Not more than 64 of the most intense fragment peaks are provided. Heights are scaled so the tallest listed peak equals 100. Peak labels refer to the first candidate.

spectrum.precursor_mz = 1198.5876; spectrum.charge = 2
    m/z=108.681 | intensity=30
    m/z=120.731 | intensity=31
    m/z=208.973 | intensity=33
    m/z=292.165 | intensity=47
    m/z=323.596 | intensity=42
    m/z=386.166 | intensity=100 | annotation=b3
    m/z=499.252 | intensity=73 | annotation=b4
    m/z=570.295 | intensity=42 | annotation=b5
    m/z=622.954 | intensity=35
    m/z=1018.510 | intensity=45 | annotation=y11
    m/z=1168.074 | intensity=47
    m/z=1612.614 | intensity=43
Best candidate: [Acetyl]-SQQLAC[Carbamidomethyl]TYASLILSGSGNVDAAK, 60%

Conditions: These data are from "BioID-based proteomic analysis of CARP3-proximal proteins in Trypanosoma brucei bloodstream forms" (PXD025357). Derived from Trypanosoma brucei. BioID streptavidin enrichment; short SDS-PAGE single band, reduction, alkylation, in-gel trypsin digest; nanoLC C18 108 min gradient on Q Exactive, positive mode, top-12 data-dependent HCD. Protein cleavage by trypsin. Source instrument: Q Exactive. Multiply charged fragments may be listed at their singly charged m/z, since the data were charge-deconvoluted.